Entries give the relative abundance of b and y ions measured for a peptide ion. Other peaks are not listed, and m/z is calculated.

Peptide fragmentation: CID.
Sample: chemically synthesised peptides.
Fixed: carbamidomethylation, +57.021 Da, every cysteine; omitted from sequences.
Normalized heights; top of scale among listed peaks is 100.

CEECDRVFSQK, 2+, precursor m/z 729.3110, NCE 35
275.171, 9 [y2]
290.081, 18 [b2]
362.203, 43 [y3]
419.123, 36 [b3]
425.645, 7 [b6 2+]
475.179, 9 [b7 2+]
509.272, 45 [y4]
520.253, 16 [y8 2+]
548.713, 11 [b8 2+]
579.154, 4 [b4]
584.774, 62 [y9 2+]
592.229, 11 [b9 2+]
608.340, 23 [y5]
649.296, 12 [y10 2+]
656.258, 16 [b10 2+]
694.181, 59 [b5]
764.441, 100 [y6]
850.282, 30 [b6]
879.468, 12 [y7]
949.350, 61 [b7]
1039.499, 34 [y8]
1096.419, 93 [b8]
1168.542, 21 [y9]
1183.451, 46 [b9]
1311.509, 54 [b10]

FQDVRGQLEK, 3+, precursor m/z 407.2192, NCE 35
147.113, 2 [y1]
259.153, 5 [y4 2+]
276.134, 13 [b2]
352.180, 1 [b6 2+]
365.714, 3 [y6 2+]
389.239, 1 [y3]
391.161, 24 [b3]
415.248, 100 [y7 2+]
472.762, 54 [y8 2+]
537.272, 16 [b9 2+]
574.320, 3 [y5]

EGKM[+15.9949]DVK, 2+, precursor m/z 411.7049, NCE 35
147.113, 10 [y1]
187.071, 9 [b2]
246.181, 2 [y2]
254.625, 2 [y4 2+]
315.166, 100 [b3]
318.673, 2 [y5 2+]
338.652, 4 [b6 2+]
347.184, 8 [y6 2+]
361.208, 10 [y3]
462.202, 12 [b4]
508.244, 70 [y4]
577.229, 6 [b5]
636.339, 14 [y5]
676.297, 15 [b6]
693.360, 1 [y6]